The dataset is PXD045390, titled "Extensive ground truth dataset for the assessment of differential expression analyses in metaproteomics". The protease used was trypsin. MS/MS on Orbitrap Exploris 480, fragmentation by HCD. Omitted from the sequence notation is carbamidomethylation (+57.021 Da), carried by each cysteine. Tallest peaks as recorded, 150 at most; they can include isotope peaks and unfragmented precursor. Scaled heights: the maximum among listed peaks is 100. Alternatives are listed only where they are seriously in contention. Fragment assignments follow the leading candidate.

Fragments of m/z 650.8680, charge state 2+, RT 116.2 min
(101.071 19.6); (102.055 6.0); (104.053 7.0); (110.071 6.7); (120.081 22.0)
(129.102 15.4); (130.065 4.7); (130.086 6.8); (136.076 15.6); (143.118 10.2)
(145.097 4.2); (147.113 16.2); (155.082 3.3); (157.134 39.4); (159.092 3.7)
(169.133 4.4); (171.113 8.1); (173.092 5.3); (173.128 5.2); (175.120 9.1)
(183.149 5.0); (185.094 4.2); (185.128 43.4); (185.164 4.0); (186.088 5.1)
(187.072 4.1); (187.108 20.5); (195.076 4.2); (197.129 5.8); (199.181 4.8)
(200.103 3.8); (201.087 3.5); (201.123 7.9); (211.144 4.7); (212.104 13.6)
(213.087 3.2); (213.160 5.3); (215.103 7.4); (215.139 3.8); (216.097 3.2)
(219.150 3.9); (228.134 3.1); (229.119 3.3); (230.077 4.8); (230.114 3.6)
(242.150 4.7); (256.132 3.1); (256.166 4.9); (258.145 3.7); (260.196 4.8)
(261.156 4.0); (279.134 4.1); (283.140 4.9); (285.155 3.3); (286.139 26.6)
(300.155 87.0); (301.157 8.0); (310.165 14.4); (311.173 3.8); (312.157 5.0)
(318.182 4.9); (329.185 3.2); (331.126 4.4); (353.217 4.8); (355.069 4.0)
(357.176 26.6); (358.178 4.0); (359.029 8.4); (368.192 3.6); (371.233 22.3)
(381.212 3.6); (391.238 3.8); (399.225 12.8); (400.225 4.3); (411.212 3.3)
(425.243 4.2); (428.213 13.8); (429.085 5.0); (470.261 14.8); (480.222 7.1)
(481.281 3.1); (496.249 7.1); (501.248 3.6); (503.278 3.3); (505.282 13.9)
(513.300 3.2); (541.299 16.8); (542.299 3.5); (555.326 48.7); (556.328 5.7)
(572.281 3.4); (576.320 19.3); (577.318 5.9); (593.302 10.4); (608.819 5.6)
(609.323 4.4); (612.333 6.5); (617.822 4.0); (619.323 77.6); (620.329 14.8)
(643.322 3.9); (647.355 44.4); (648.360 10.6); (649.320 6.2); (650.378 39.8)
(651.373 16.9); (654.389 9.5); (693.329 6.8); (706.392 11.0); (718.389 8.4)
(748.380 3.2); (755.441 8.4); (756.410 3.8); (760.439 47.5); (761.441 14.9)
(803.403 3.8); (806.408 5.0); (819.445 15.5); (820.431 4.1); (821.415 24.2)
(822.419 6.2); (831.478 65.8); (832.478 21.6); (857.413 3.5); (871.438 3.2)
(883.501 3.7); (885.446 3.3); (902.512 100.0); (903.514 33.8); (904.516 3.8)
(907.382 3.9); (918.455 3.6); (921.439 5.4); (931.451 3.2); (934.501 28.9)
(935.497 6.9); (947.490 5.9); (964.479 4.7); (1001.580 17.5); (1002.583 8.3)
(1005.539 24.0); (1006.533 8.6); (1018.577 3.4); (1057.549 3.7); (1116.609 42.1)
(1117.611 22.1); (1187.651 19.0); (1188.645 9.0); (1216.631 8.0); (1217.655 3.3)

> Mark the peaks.
Imm-M at 104.053; y1-H2O at 129.102; y1-NH3 at 130.086; VA-CO internal at 143.118; y1 at 147.113; a2 at 157.134; VA internal at 171.113; b2 at 185.128; AN internal at 186.088; AD internal at 187.072; DV-CO internal at 187.108; DV internal at 215.103; VAA internal at 242.150; AAL internal at 256.166; y2 at 260.196; ADV internal at 286.139; b3 at 300.155; b3 M+1 at 301.157; ADVA internal at 357.176; ADVA internal M+1 at 358.178; b4-H2O at 381.212; y3 at 391.238; b4 at 399.225; b5 at 470.261; y4 at 505.282; a6 at 513.300; b6 at 541.299; b6 M+1 at 542.299; y5 at 576.320; y5 M+1 at 577.318; y6 at 647.355; y6 M+1 at 648.360; b7 at 654.389; y7 at 760.439; y7 M+1 at 761.441; y8 at 831.478; y8 M+1 at 832.478; y9 at 902.512; y9 M+1 at 903.514; y9 M+2 at 904.516; y10 at 1001.580; y10 M+1 at 1002.583; y11 at 1116.609; y11 M+1 at 1117.611; y12 at 1187.651; y12 M+1 at 1188.645

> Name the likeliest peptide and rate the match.
IADVAALAANMLK
Chance of being right: 99%

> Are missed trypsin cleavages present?
It has none.

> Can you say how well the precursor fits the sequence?
The calculated value is m/z 650.8683, and the resulting error is -0.5 ppm.